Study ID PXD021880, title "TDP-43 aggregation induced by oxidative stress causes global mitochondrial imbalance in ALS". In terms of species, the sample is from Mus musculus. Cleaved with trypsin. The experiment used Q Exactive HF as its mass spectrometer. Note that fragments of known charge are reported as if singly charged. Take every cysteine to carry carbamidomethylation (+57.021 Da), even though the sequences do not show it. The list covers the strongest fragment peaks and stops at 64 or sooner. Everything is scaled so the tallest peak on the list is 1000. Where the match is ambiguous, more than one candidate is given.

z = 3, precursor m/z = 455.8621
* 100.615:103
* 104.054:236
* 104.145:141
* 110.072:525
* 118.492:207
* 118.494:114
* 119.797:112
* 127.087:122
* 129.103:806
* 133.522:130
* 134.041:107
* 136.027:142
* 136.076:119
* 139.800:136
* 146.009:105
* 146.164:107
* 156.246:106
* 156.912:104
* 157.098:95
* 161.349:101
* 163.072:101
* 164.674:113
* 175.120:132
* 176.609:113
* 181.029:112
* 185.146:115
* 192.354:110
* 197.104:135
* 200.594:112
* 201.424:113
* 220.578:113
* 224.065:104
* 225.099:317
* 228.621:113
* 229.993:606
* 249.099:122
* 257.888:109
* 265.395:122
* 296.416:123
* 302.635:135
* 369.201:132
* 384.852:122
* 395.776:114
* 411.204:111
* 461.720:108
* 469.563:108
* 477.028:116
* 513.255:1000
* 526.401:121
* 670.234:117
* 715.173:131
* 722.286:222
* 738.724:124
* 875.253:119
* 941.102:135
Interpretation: SHDGPGGNMGSGHR (probable)
Molecular formula: C52H80N22O20S
Taxon: Mus musculus
Precursor neutral mass: 1364.564 Da
Ions assigned:
ion	m/z
y1+	175.120
y3+	369.201
y4++	228.621
y5+	513.255
b2+	225.099
b8+	722.286
a2+	197.104
immonium M	104.054
immonium H	110.072